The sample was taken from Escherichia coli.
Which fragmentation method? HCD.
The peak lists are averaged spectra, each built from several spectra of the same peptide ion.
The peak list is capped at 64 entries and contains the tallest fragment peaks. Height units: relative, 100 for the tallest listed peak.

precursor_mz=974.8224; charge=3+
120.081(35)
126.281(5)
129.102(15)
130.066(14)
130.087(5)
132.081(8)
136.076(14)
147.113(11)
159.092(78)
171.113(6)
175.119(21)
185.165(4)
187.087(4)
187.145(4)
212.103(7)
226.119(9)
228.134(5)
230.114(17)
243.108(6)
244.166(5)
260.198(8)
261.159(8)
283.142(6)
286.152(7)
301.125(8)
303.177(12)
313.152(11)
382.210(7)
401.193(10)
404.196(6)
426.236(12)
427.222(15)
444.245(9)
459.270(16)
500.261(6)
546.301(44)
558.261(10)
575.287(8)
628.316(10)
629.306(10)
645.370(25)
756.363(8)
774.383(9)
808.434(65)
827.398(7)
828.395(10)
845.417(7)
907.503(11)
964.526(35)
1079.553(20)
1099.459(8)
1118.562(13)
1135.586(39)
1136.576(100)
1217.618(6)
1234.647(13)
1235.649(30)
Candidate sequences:
1. QTTIMAQANSTLGAGGWVGNGVYVSGVQR (0.99)
PTMs: none
Intensity explained: 60%
Backbone bonds with an ion: 15 of 28
From protein: Flagellar hook-associated protein 1 (flgK, P33235)
Position in protein: 37-65
Species: Escherichia coli
Fragment ions:
- 175.119: y1
- 303.177: y2
- 459.270: y4
- 546.301: y5
- 645.370: y6
- 808.434: y7
- 907.503: y8
- 964.526: y9
- 1135.586: y11
- 1234.647: y12
- 230.114: b2
- 444.245: b4
- 575.287: b5
- 774.383: b7
- 845.417: b8
- 286.152: y2-NH3
- 1118.562: y11-NH3
- 1217.618: y12-NH3
- 212.103: b2-H2O
- 313.152: b3-H2O
- 426.236: b4-H2O
- 427.222: b4-NH3
- 558.261: b5-NH3
- 628.316: b6-H2O
- 828.395: b8-NH3
- 171.113: internal LG
- 228.134: internal VQ
- 243.108: internal GAGG
- 136.076: immonium Y
- 159.092: immonium W